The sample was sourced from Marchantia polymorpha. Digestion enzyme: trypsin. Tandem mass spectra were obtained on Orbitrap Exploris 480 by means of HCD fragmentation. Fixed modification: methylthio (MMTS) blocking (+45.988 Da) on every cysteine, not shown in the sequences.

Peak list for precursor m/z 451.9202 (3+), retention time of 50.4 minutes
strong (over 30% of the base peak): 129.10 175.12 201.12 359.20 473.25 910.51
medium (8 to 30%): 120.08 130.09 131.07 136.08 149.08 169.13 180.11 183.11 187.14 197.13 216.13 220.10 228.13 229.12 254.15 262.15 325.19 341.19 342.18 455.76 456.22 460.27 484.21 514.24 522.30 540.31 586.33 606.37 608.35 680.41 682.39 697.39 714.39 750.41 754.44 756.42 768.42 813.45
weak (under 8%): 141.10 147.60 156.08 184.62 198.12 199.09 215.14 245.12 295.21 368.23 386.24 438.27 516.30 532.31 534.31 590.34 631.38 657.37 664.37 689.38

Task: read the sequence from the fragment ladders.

Precursor m/z = 451.9202, charge = 3+, neutral mass = 1352.739 Da.

Here is the y series, read from the C-terminus and starting from water plus a proton (19.018):
y1 175.12: +156.10 = R
y2 262.15: +87.03 = S
y3 359.20: +97.05 = P
y4 473.25: +114.05 = N
y5 586.33: +113.08 = L/I
y6 657.37: +71.04 = A
y7 714.39: +57.02 = G
y8 813.45: +99.06 = V
y9 910.51: +97.06 = P
Delta mass, final y ion to intact peptide (MH+): 443.24 = a stretch that the mass alone does not identify

The b-ion series, read from the N-terminus, with a start of 1.007 (one proton):
b2 229.12: +228.11 = a gap, perhaps D + L/I, or E + V, or M + P
b ion 697.39: +468.27 = a stretch that the mass alone does not identify
b ion 768.42: +71.03 = A

Between the cleavages of b 229.12 and y 910.51, by the precursor mass: 215.12 = a gap, perhaps K + S

These steps get as far as [228.11][215.12]PVGALNPSR, leaving the gaps open. L stands for leucine or isoleucine, which have the same mass.

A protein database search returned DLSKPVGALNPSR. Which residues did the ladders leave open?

228.11 = DL (calculated 228.111)
215.12 = SK (calculated 215.127)
Whole peptide: calculated 1352.741 Da, measured 1352.739.

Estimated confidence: secure, 99%
Peak labels:
175.12,y1+
262.15,y2+
359.20,y3+
180.11,y3++
473.25,y4+
586.33,y5+
657.37,y6+
714.39,y7+
813.45,y8+
910.51,y9+
455.76,y9++
229.12,b2+
697.39,b7+
768.42,b8+
245.12,y2-NH3+
341.19,y3-H2O+
342.18,y3-NH3+
456.22,y4-NH3+
750.41,b8-H2O+
201.12,a2+
169.13,internal PV-CO
197.13,internal PV
198.12,internal SK-H2O
216.13,internal SK
228.13,internal LN
254.15,internal PVG
325.19,internal LNP
438.27,internal PVGAL